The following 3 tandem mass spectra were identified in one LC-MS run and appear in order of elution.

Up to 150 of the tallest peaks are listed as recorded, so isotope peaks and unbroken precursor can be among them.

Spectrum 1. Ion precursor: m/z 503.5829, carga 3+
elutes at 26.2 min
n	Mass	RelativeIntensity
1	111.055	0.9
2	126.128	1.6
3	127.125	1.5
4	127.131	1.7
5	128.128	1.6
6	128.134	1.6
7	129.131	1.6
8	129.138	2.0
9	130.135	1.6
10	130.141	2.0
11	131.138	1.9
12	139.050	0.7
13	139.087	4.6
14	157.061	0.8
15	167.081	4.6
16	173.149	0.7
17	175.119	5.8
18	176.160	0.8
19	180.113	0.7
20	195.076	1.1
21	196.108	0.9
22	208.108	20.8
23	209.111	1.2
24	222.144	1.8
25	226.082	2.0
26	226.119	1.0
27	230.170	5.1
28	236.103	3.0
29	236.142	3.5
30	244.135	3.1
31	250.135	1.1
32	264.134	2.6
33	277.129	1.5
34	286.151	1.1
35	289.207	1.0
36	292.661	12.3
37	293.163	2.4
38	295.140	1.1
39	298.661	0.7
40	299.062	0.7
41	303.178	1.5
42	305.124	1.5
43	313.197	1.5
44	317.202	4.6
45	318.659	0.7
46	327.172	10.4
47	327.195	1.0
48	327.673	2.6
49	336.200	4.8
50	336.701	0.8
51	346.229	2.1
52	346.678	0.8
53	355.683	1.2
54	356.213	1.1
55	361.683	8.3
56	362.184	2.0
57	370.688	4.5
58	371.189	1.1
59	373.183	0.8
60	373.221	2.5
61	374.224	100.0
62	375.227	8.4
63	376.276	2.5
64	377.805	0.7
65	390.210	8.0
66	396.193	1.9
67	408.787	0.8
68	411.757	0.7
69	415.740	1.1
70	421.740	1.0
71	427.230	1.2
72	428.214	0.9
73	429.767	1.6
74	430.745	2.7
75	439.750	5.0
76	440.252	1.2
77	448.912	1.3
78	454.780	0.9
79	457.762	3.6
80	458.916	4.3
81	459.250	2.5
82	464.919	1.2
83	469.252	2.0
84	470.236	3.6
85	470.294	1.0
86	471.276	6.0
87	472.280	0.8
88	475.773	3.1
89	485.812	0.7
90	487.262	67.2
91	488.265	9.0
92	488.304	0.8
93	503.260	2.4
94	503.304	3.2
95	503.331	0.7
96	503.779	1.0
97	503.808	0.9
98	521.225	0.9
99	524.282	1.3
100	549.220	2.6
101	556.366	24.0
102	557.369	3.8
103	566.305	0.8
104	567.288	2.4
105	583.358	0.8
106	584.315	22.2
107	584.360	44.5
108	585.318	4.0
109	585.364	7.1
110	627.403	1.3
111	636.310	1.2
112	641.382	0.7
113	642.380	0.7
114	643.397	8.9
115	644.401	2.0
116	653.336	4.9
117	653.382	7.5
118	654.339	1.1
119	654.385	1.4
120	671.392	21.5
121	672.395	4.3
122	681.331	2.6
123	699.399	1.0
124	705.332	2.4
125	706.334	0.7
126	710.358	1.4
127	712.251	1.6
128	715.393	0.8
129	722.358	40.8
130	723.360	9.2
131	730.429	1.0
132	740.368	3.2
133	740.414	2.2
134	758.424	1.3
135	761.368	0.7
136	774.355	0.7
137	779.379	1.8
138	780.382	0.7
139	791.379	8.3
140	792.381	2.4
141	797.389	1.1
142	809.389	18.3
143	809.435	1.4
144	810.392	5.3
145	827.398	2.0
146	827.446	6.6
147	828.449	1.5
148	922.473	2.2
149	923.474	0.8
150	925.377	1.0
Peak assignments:
175.119,y1 +R
303.178,y2 +Q
390.210,y3 +S
487.262,y4 +P
244.135,y4++
584.315,y5 +P
292.661,y5++
925.377,y8 +SSS(ph)
317.202,b1 +(tmt)-S
374.224,b2 +G
471.276,b3 +P
584.360,b4 +L
671.392,b5 +S
758.424,b6 +S
286.151,y2-NH3
373.183,y3-NH3
469.252,y4-H2O
470.236,y4-NH3
566.305,y5-H2O
567.288,y5-NH3
653.336,y6-H3PO4
327.172,y6-H3PO4++
740.368,y7-H3PO4
370.688,y7-H3PO4++
827.398,y8-H3PO4
356.213,b2-H2O
653.382,b5-H2O
740.414,b6-H2O
827.446,b7-H3PO4
289.207,a1
346.229,a2
556.366,a4
643.397,a5
730.429,a6
230.170,tag ion
126.128,tag reporter
127.125,tag reporter
127.131,tag reporter
128.128,tag reporter
128.134,tag reporter
129.131,tag reporter
129.138,tag reporter
130.135,tag reporter
130.141,tag reporter
131.138,tag reporter
293.163,y5++ isotope
327.673,y6-H3PO4++ isotope
371.189,y7-H3PO4++ isotope
375.227,b2 isotope
472.280,b3 isotope
488.265,y4 isotope
557.369,a4 isotope
585.318,y5 isotope
585.364,b4 isotope
644.401,a5 isotope
654.339,y6-H3PO4 isotope
654.385,b5-H2O isotope
672.395,b5 isotope
828.449,b7-H3PO4 isotope
Call: (tmt)-SGPLSSS(ph)PPSQR (prob. 99%)
Modifications: a TMT 6/10/11-plex tag on the N-terminus and phosphorylation on S7

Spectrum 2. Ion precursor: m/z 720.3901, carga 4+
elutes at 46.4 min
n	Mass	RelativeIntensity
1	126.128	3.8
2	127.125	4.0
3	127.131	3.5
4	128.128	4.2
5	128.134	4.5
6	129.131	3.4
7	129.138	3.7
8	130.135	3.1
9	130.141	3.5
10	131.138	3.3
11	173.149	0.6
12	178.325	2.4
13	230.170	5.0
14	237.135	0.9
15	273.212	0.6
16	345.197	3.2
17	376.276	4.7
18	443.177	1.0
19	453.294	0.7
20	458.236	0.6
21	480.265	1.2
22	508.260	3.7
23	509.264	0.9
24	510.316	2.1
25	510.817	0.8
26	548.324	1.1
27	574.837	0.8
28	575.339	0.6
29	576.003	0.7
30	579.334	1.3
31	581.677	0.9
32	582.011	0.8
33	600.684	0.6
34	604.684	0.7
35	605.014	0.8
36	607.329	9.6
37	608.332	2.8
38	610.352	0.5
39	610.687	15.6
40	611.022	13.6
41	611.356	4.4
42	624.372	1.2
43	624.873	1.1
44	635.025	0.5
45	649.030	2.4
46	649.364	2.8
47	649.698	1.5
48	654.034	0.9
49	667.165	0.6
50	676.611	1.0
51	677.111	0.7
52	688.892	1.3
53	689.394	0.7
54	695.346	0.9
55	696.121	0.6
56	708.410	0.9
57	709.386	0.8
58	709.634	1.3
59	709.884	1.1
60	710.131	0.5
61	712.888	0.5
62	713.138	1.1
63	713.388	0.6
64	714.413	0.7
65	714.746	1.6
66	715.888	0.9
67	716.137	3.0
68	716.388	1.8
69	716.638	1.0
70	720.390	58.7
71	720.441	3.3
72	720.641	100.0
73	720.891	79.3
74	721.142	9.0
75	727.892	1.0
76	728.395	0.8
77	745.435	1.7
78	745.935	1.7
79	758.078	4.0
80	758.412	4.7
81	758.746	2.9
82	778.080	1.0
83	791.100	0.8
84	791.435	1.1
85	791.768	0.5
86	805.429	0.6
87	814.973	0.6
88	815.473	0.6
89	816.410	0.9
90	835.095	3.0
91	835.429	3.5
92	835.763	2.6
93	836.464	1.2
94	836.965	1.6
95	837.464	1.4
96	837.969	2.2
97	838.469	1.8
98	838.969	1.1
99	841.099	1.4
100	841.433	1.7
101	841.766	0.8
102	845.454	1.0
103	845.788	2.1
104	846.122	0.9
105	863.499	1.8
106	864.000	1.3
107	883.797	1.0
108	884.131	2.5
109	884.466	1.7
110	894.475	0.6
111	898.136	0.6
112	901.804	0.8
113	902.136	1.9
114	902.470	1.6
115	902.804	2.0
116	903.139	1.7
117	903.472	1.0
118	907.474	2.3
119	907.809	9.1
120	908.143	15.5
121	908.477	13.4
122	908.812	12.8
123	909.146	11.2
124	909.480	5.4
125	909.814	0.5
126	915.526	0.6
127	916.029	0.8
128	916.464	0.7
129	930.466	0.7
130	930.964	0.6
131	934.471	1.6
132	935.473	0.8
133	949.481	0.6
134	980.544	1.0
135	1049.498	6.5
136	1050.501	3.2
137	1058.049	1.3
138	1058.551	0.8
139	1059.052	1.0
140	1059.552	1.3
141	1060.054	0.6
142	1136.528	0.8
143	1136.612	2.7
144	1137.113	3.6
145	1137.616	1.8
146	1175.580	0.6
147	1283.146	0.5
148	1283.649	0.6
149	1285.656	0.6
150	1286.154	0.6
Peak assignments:
376.276,y1 +K(tmt)
548.324,y3 +GD
453.294,y4++ +K(tmt)
510.316,y5++ +N
574.837,y6++ +E
624.372,y7++ +V
688.892,y8++ +E
745.435,y9++ +L
581.677,y11+++ +PR
915.526,y12++ +S
610.687,y12+++
649.030,y13+++ +D
1136.612,y16++ +PTE
758.078,y16+++
791.100,y17+++ +V
845.454,y18+++ +Y
345.197,b1 +(tmt)-D
508.260,b2 +Y
607.329,b3 +V
805.429,b5 +PT
934.471,b6 +E
1049.498,b7 +D
1136.528,b8 +S
695.346,b10++ +PR
816.410,b12++ +LE
930.466,b14++ +VE
835.095,b18+++
814.973,y10-NH3++
863.499,y11-NH3++
916.464,b6-H2O
480.265,a2
579.334,a3
715.888,prec-H2O++++
716.137,prec-NH3++++
720.390,prec++++
443.177,internal PTED
230.170,tag ion
126.128,tag reporter
127.125,tag reporter
127.131,tag reporter
128.128,tag reporter
128.134,tag reporter
129.131,tag reporter
129.138,tag reporter
130.135,tag reporter
130.141,tag reporter
131.138,tag reporter
509.264,b2 isotope
510.817,y5++ isotope
575.339,y6++ isotope
582.011,y11+++ isotope
608.332,b3 isotope
611.022,y12+++ isotope
611.356,y12+++ 2nd isotope
624.873,y7++ isotope
649.364,y13+++ isotope
649.698,y13+++ 2nd isotope
689.394,y8++ isotope
716.388,prec-NH3++++ isotope
716.638,prec-NH3++++ 2nd isotope
720.641,prec++++ isotope
720.891,prec++++ 2nd isotope
721.142,prec++++ 3rd isotope
745.935,y9++ isotope
758.412,y16+++ isotope
758.746,y16+++ 2nd isotope
791.435,y17+++ isotope
791.768,y17+++ 2nd isotope
815.473,y10-NH3++ isotope
835.429,b18+++ isotope
835.763,b18+++ 2nd isotope
845.788,y18+++ isotope
846.122,y18+++ 2nd isotope
864.000,y11-NH3++ isotope
916.029,y12++ isotope
930.964,b14++ isotope
935.473,b6 isotope
1050.501,b7 isotope
1137.113,y16++ isotope
1137.616,y16++ 2nd isotope
Call: (tmt)-DYVPTEDSPRLEVENK(tmt)GDK(tmt) (prob. 99%)
Modifications: a TMT 6/10/11-plex tag on the N-terminus, a TMT 6/10/11-plex tag on K16 and a TMT 6/10/11-plex tag on K19

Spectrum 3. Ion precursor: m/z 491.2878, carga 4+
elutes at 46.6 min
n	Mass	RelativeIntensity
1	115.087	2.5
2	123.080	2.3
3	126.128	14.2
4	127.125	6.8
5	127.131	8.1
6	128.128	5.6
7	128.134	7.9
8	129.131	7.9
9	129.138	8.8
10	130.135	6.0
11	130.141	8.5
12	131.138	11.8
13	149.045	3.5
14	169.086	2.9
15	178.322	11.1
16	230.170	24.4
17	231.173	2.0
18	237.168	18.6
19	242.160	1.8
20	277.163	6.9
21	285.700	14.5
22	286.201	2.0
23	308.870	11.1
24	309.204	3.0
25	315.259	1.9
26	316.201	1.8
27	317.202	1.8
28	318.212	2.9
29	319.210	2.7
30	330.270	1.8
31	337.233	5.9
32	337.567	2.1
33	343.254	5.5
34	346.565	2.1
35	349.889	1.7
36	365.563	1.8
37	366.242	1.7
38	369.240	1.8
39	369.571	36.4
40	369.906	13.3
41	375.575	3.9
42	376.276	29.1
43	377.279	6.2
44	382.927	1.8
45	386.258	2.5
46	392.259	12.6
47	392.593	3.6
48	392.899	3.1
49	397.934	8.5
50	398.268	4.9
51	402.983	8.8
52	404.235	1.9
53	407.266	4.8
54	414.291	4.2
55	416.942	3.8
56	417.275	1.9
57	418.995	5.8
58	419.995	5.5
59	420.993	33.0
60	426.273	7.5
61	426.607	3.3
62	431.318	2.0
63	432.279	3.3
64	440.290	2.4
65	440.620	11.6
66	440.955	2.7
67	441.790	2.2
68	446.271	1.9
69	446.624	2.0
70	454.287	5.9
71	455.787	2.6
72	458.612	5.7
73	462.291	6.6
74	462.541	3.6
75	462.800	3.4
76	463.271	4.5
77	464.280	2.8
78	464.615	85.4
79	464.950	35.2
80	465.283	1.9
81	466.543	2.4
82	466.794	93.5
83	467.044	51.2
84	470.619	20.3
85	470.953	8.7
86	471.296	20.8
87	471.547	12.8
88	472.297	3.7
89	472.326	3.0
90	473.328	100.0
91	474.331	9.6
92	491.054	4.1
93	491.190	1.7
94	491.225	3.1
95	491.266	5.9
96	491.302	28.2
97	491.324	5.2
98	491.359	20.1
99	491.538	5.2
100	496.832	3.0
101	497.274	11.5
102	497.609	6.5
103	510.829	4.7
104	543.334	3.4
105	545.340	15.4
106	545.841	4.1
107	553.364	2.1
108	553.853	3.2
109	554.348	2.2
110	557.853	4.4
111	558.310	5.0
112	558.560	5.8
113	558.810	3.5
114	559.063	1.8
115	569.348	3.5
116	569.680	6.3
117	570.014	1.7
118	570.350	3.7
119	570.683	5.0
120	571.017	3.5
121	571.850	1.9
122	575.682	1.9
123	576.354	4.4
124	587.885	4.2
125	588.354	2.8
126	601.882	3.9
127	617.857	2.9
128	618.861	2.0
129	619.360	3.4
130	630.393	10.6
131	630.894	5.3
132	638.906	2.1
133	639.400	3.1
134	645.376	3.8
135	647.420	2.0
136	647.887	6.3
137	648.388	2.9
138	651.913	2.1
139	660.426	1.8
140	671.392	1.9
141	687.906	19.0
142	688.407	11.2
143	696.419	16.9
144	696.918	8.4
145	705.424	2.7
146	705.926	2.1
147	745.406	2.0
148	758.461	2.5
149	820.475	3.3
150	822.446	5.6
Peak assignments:
376.276,y1 +K(tmt)
473.328,y2 +P
237.168,y2++
588.354,y3 +D
645.376,y4 +G
758.461,y5 +L
343.254,b1 +(tmt)-L
414.291,b2 +A
285.700,b3++ +R
462.800,b6++ +PTR
308.870,b6+++
346.565,b7+++ +L
745.406,b11++
497.274,b11+++
570.350,y3-H2O
647.887,y10-H3PO4++
553.364,b3-NH3
454.287,b6-NH3++
510.829,b7-NH3++
553.853,b8-H3PO4++
638.906,b10-H3PO4++
696.419,b11-H3PO4++
315.259,a1
466.794,prec-H3PO4++++
230.170,tag ion
126.128,tag reporter
127.125,tag reporter
127.131,tag reporter
128.128,tag reporter
128.134,tag reporter
129.131,tag reporter
129.138,tag reporter
130.135,tag reporter
130.141,tag reporter
131.138,tag reporter
231.173,tag ion isotope
286.201,b3++ isotope
309.204,b6+++ isotope
377.279,y1 isotope
467.044,prec-H3PO4++++ isotope
474.331,y2 isotope
497.609,b11+++ isotope
648.388,y10-H3PO4++ isotope
696.918,b11-H3PO4++ isotope
Call: (tmt)-LARPTRLS(ph)LGDPK(tmt) (prob. 90%); else (tmt)-LARPT(ph)RLSLGDPK(tmt) (prob. 5%)
The site of the modification is ambiguous.
Modifications: a TMT 6/10/11-plex tag on the N-terminus, phosphorylation on S8 and a TMT 6/10/11-plex tag on K13

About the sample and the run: The sample was sourced from Mus musculus. Conditions of this sample: strain: C57BL/6J; material: quadriceps muscle; extract: TiO2 phosphopeptide enrichment (acetyl-lysine flow-through); sex: male; mixed groups: young, aged, aged + Corylin, pooled reference. Peptides were generated by digestion with trypsin. The experiment used Orbitrap Fusion Lumos as its mass spectrometer.